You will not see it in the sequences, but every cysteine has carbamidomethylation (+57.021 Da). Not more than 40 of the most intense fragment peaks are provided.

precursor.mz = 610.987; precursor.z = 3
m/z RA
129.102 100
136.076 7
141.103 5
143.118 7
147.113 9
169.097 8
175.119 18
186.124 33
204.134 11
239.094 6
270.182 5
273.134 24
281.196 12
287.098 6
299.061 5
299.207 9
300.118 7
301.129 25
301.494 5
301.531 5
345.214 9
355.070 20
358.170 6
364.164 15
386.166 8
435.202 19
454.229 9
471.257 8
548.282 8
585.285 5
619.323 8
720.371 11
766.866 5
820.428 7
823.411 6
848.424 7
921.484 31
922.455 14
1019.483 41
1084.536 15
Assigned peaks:
mz,ion
147.11,y1+
204.13,y2+
364.16,y3+
435.20,y4+
548.28,y5+
619.32,y6+
720.37,y7+
1019.48,y10+
766.87,y15++
823.41,y16++
186.12,b2+
299.21,b3+
471.26,b5+
129.10,y1-H2O+
169.10,b2-NH3+
281.20,b3-H2O+
141.10,b3-H2O++
454.23,b5-NH3+
287.10,internal GDN
300.12,internal PSD
386.17,internal GDNV
585.29,internal PSDTAL
Possible peptides:
1. GKLGDNVKPSDTALACGK, 70%
2. GKLGDNVKPSDTAIACGK, 30%
The I/L forms fit the peaks equally well.
Neutral mass: 1829.939 Da

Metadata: The analysed material came from Streptomyces peucetius subsp. caesius. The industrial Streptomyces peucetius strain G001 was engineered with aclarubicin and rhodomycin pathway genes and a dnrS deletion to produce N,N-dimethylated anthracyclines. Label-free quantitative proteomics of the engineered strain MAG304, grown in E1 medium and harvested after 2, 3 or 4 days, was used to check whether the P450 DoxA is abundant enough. Protease used: trypsin. Instrument: Q Exactive HF; fragmentation: HCD.